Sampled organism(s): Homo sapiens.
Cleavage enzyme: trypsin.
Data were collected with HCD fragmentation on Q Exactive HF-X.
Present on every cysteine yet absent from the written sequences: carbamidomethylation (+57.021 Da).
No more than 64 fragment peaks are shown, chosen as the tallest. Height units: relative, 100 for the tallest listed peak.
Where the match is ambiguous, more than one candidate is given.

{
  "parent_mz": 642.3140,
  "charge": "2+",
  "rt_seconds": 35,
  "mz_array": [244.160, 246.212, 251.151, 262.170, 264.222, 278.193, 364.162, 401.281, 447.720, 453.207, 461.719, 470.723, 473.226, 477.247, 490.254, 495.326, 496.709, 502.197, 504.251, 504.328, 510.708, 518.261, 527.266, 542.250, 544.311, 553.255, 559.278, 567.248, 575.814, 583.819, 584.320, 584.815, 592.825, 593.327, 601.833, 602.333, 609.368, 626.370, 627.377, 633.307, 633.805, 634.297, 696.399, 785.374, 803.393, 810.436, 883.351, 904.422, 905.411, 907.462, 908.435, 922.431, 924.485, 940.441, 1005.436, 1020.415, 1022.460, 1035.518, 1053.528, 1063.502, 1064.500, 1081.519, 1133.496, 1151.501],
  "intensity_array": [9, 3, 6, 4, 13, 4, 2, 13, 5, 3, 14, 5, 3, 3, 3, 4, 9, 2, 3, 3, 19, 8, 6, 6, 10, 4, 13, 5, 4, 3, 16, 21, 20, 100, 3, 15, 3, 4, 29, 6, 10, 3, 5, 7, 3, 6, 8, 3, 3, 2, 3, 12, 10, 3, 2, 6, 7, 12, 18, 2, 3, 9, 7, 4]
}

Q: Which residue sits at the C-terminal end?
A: That is lysine (K).

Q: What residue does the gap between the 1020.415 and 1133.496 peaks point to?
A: A difference of 113.081 is observed; it matches leucine or isoleucine (L/I), residue mass 113.084.

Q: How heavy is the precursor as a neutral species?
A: 1282.613 Da, which is the difference m/z − 1.00728 multiplied by 2.

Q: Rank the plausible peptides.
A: K[Label:2H(4)]ENNS[Phospho]PEHLK[Label:2H(4)]
Assignment confidence: near certain, 99%
Not ruled out: n/a

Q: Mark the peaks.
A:
ion	m/z
parent-H3PO4++	593.33
y5+	627.38
b8++	510.71
y9-H3PO4+	1053.53
b8-H3PO4++	461.72
y2+	264.22
b5-H3PO4+	559.28
y3+	401.28
b8-H3PO4+	922.43
b9-H3PO4+	1035.52
parent-NH3++	633.81
y8-H3PO4+	924.49
b2-H2O+	244.16
b9-H3PO4++	518.26
b7+	883.35
b9+	1133.50
b7-H3PO4+	785.37
y8+	1022.46
y7-H3PO4+	810.44
parent-H2O++	633.31
y9-H3PO4++	527.27
internal HL	251.15
b8+	1020.42
y6-H3PO4+	696.40
b9++	567.25
y9+	1151.50
b2+	262.17
y2-H2O+	246.21
b4-NH3+	473.23
y5-H2O+	609.37
internal PEHL	477.25
b4+	490.25
b8-NH3++	502.20
internal PEH	364.16
y8-NH3+	1005.44

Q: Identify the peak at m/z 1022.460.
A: m/z 1022.460 is assigned as y8+, that is, the last 8 residues (NNSPEHLK), charge 1+.

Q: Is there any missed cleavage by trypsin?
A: No, none.

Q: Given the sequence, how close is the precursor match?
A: Calculated m/z: 642.3152; error: -1.9 ppm.